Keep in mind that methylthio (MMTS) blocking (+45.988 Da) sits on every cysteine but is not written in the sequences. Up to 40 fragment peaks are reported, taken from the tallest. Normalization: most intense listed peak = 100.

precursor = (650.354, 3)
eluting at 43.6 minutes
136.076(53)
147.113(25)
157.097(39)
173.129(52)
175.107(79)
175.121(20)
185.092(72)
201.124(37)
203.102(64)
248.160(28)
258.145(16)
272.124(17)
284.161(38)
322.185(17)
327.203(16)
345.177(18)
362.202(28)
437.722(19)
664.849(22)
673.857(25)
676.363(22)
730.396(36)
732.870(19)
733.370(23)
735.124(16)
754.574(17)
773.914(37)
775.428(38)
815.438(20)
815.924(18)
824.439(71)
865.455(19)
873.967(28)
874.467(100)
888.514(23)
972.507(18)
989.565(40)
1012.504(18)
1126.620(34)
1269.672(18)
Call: TTVTSIGYHTIVNTVNTK (fairly confident)
PTMs: none; Intensity explained: 74%; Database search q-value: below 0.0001; From protein: Twitchin-like (LOC113468864, A0A3Q0J0B2); Measured neutral mass: 1948.040 Da
Fragment ions: 136.076 [imm(Y)], 147.113 [y1+], 173.129 [internal-TV-CO], 175.107 [a2+], 185.092 [b2-H2O+], 201.124 [internal-TV], 203.102 [b2+], 248.160 [y2+], 258.145 [internal-SIG], 284.161 [b3-H2O+], 327.203 [internal-IVN], 345.177 [y3-NH3+], 362.202 [y3+], 664.849 [y12-H2O++], 673.857 [y12++], 676.363 [y6+], 730.396 [y13++], 773.914 [y14++], 775.428 [y7+], 815.438 [y15-H2O++], 815.924 [y15-NH3++], 824.439 [y15++], 865.455 [y16-NH3++], 873.967 [y16++], 888.514 [y8+], 989.565 [y9+], 1126.620 [y10+]

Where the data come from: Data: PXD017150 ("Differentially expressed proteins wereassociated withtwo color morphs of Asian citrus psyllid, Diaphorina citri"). Sample source (organism): Diaphorina citri. Protein cleavage by trypsin. Spectra were acquired on Q Exactive.